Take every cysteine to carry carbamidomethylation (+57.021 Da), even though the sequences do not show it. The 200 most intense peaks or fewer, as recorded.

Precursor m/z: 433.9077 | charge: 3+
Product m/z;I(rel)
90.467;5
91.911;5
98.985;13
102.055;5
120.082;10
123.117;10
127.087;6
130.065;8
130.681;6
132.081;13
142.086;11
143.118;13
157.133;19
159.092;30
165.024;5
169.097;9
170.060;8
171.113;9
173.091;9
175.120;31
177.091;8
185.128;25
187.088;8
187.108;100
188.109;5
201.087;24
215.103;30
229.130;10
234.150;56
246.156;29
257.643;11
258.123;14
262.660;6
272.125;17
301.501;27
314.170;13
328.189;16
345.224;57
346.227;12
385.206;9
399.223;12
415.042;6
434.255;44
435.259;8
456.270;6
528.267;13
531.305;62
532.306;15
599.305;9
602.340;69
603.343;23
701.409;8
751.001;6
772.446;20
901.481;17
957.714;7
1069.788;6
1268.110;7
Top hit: DVLAEAVAWVAR (very strong, 99%)
Precursor error: +2.3 ppm
Backbone bonds with an ion: 10 of 11
Taxon: Streptomyces peucetius
Observed mass: 1298.701 Da
Peak identities: y1 at 175.12 | y2 at 246.16 | y3 at 345.22 | y4 at 531.31 | y5 at 602.34 | y6 at 701.41 | y7 at 772.45 | y8 at 901.48 | b2 at 215.10 | b3 at 328.19 | b4 at 399.22 | b5 at 528.27 | b6 at 599.31 | y2-NH3 at 229.13 | y4-NH3(2+) at 257.64 | a2 at 187.11 | internal-AV-CO at 143.12 | internal-LA-CO at 157.13 | internal-AV at 171.11 | internal-AE-CO at 173.09 | internal-LA at 185.13 | internal-AE at 201.09 | internal-AW at 258.12 | internal-AEA at 272.13 | internal-LAE at 314.17 | internal-LAEA at 385.21 | immonium E at 102.06 | immonium W at 159.09 | a2 13C at 188.11 | y3 13C at 346.23 | y4 13C at 532.31 | y5 13C at 603.34

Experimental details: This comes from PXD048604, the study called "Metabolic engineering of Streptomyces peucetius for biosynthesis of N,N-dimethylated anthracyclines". Origin (species): Streptomyces peucetius subsp. caesius. Proteins were digested with trypsin. Fragmentation was carried out by HCD, with Q Exactive HF as the instrument.